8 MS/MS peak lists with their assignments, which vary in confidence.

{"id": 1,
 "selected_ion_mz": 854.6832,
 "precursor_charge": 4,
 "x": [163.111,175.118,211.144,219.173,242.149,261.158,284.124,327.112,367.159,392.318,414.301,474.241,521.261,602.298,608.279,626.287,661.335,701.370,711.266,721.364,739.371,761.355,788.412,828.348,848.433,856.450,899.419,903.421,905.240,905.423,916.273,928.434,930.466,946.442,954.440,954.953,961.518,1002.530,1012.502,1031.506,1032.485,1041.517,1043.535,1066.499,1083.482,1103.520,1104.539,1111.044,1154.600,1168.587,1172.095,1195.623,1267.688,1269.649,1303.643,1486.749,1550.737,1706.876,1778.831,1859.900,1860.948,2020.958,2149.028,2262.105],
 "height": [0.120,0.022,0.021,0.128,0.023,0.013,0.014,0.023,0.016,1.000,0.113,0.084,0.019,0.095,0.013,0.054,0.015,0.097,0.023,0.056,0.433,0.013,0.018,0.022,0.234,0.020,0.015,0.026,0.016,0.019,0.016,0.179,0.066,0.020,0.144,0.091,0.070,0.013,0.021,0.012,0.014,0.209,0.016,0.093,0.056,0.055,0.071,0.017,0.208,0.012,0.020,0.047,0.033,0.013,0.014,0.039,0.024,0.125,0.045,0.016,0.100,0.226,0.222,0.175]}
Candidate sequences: {"LRDLEDADLLIQLEAFEEAKAEDEEELLR": "high, 90%"}
PTMs: none | Formula: C148H239N37O55 | Error: -0.2 ppm | Species: Homo sapiens
Interpreted peaks: 175.118: y1 | 521.261: b9^2+ | 788.412: y6 | 928.434: b8 | 930.466: y24^3+ | 954.440: y16^2+ | 1032.485: y8 | 1041.517: b9 | 1066.499: y18-NH3^2+ | 1103.520: y9 | 1154.600: b10 | 1267.688: b11 | 1778.831: y15 | 2020.958: y17 | 2149.028: y18 | 2262.105: y19

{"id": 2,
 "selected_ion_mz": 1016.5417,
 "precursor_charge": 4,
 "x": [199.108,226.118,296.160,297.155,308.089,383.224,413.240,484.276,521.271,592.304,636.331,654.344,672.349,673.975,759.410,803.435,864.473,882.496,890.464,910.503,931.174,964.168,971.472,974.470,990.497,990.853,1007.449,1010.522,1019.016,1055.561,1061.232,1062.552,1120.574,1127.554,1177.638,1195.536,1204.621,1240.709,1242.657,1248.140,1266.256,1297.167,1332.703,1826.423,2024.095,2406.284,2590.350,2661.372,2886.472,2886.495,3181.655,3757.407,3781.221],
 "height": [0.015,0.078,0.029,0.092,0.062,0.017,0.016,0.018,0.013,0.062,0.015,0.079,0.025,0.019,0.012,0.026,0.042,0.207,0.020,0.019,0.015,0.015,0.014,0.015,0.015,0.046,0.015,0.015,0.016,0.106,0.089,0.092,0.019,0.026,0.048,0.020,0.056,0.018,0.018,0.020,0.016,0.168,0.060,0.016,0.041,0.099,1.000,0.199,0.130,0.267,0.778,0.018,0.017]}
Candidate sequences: {"TPTLASTPIPPTPQAPSPAVDAEIRAQDAPLSLLQTQGGR": "high, 90%"}
PTMs: none | Formula: C177H292N50O59 | Error: -0.2 ppm | Species: Homo sapiens
Interpreted peaks: 199.108: b2 | 226.118: PQ internal | 296.160: PPT internal | 297.155: PQA internal | 413.240: b4 | 484.276: b5 | 521.271: PPTPQ internal | 654.344: b7-H2O | 672.349: b7 | 759.410: y7 | 864.473: b9-H2O | 882.496: b9 | 1061.232: y31^3+ | 1177.638: b12 | 1240.709: y12 | 2024.095: y19 | 2406.284: y23 | 2590.350: y25 | 2661.372: y26 | 2886.495: y28 | 3181.655: y31

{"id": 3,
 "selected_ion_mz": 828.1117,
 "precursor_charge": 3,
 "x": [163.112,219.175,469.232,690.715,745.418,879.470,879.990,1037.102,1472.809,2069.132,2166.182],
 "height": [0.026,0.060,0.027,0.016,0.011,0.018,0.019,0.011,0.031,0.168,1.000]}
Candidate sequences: {"GASTPPTLGDLFAGGFPVLRPAGQR": "low, 60%", "something else": "low, 40%"}
Interpreted peaks: 879.470: y17^2+ | 1472.809: y14 | 2069.132: y20 | 2166.182: y21

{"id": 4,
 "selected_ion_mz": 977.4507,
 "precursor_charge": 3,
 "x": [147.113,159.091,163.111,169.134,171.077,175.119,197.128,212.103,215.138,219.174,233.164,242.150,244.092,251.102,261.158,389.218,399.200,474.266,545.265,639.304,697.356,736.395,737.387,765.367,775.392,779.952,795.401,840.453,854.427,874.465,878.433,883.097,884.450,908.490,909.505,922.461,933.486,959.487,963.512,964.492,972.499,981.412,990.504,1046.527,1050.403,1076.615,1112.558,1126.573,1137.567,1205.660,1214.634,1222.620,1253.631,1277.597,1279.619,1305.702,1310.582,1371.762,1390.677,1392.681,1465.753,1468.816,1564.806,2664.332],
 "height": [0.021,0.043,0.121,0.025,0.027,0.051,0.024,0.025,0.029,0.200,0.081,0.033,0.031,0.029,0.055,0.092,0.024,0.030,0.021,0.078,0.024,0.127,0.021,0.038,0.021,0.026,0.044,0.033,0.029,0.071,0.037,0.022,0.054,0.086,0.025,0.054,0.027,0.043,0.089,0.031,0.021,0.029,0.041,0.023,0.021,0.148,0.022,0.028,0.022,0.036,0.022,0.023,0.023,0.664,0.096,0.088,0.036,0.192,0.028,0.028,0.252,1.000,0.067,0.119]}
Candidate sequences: {"NEGEGAYEAELFVMIPEEADYVGIER": "high, 90%"}
PTMs: none | Formula: C129H192N30O46S | Error: -0.9 ppm | Species: Homo sapiens
Interpreted peaks: 175.119: y1 | 244.092: b2 | 474.266: y4 | 639.304: y11^2+ | 736.395: y6 | 922.461: y8 | 1050.403: b10 | 1277.597: y11 | 1390.677: y12

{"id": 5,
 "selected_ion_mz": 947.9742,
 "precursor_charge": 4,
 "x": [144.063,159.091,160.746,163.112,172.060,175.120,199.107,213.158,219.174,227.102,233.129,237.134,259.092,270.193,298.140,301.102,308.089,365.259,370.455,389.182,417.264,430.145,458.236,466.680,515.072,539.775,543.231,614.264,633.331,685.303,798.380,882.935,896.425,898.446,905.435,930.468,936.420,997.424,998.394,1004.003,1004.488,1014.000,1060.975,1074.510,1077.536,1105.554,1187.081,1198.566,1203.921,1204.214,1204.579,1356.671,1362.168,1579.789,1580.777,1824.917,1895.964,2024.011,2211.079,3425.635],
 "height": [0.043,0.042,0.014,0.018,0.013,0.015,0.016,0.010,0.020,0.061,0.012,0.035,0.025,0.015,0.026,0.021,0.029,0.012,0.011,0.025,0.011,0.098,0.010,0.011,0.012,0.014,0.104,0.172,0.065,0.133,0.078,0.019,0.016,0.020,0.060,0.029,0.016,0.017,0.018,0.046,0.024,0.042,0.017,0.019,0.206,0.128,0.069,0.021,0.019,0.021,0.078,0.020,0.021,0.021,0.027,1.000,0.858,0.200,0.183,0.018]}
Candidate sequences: {"HVPEAVPEAFPELYWQAPPSYLGDRVSSYGGTLR": "high, 90%"}
PTMs: none | Formula: C175H254N44O51 | Error: +1.1 ppm | Species: Homo sapiens
Interpreted peaks: 159.091: immonium W | 175.120: y1 | 199.107: PE-CO internal | 227.102: PE internal | 237.134: b2 | 270.193: y2-H2O | 298.140: PEA internal | 458.236: DRVS internal | 633.331: b6 | 930.468: b9 | 1004.003: y19-NH3^2+ | 1077.536: b10 | 1105.554: y20^2+ | 1187.081: y21^2+ | 1356.671: y24^2+ | 1579.789: b14 | 1824.917: y17 | 1895.964: y18 | 2024.011: y19

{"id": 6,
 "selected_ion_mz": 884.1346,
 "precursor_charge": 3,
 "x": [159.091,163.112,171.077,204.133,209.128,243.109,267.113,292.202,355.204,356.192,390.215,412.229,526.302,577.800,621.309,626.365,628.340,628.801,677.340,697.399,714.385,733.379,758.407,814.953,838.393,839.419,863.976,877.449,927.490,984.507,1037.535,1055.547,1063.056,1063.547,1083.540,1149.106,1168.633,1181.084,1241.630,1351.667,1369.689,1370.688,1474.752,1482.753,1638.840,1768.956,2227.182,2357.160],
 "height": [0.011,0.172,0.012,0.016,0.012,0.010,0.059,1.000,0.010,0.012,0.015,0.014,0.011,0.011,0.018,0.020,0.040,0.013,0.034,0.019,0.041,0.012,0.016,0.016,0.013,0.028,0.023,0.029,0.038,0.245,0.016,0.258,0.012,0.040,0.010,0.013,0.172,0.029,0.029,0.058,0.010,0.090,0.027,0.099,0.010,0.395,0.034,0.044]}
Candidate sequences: {"LGGQAVGTRDQASQLLAGTEATLGHAK": "very high, 99%"}
PTMs: none | Formula: C111H188N36O39 | Error: -0.6 ppm | Species: Homo sapiens
Interpreted peaks: 243.109: GGQ internal | 355.204: y3 | 356.192: b4 | 412.229: y4 | 526.302: b6 | 577.800: b12^2+ | 621.309: b13^2+ | 626.365: y6 | 697.399: y7 | 733.379: b15-NH3^2+ | 927.490: y9 | 984.507: y10 | 1037.535: y11-H2O | 1055.547: y11 | 1063.056: y21^2+ | 1063.547: b22^2+ | 1083.540: b11 | 1168.633: y12 | 1241.630: b13 | 1351.667: b14-H2O | 1369.689: b14 | 1482.753: b15

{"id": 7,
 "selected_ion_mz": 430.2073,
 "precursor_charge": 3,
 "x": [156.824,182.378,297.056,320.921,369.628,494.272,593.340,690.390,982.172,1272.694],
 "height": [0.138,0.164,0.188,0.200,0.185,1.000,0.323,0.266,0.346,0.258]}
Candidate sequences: {"M[Oxidation]FYTHVLM[Oxidation]SK": "low, 60%", "something else": "low, 40%"}
Interpreted peaks: 494.272: y4 | 593.340: y5

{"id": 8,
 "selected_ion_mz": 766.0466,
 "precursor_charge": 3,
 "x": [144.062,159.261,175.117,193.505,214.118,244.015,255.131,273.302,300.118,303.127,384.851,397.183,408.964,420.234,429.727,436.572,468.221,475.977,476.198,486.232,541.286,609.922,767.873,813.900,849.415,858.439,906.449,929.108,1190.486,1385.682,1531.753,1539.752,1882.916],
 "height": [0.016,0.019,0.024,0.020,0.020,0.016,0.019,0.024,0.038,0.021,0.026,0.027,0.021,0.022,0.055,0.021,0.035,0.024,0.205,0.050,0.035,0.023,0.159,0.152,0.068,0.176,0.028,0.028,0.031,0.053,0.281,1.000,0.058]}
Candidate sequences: {"AASGGAALASPGPGTGSGAPAGSGGKER": "high, 90%"}
PTMs: none | Formula: C93H154N32O36 | Error: -1.0 ppm | Species: Homo sapiens
Interpreted peaks: 175.117: y1 | 397.183: b6-H2O | 429.727: y9^2+ | 468.221: b7-H2O | 486.232: b7 | 813.900: y19^2+ | 849.415: y20^2+ | 858.439: y9 | 1385.682: y16 | 1539.752: y18

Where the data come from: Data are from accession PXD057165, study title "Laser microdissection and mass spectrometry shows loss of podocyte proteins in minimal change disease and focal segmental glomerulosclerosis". Material from Homo sapiens was analysed. Cleaved with trypsin. The instrument used was Q Exactive.